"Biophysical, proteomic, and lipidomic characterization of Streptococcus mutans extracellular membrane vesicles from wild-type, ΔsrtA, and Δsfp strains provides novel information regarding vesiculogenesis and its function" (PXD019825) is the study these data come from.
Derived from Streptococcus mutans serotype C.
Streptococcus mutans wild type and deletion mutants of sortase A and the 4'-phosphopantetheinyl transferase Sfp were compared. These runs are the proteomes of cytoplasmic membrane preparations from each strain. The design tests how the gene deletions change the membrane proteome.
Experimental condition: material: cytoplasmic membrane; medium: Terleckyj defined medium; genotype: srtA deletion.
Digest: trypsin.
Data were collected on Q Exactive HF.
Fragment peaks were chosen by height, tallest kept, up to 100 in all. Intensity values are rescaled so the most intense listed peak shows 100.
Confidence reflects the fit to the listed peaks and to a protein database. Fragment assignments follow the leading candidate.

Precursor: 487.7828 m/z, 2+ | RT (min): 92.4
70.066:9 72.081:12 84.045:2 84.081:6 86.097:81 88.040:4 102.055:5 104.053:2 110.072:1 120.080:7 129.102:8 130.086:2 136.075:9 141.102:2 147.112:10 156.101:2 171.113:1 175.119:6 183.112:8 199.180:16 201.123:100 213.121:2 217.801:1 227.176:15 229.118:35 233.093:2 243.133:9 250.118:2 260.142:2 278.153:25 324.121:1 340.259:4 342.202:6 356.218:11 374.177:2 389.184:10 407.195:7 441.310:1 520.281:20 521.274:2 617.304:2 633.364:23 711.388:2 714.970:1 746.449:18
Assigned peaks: 84.045 is immonium E-H2O | 84.081 is immonium K-NH3 | 86.097 is immonium L/I | 88.040 is a1 | 102.055 is immonium E | 104.053 is immonium M | 129.102 is y1-H2O | 130.086 is y1-NH3 | 147.112 is y1 | 199.180 is internal LL-CO | 201.123 is a2 | 227.176 is internal LL | 229.118 is b2 | 243.133 is internal LE | 260.142 is y2-H2O | 278.153 is y2 | 340.259 is internal LLL | 342.202 is b3 | 356.218 is internal LLE | 374.177 is internal LEM | 389.184 is y3-H2O | 407.195 is y3 | 520.281 is y4 | 633.364 is y5 | 746.449 is y6
Ranking: {"DLLLLEMK": "very high, 99%"}
Modifications: none | Monoisotopic mass: 973.5518 Da | Precursor error: -0.8 ppm | Cleavages seen: 6 of 7 | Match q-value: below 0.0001 | From protein: Cell division protein DivIB (divIB, A0AAX1K0R0) | Location: 273-280 | Organism: Streptococcus mutans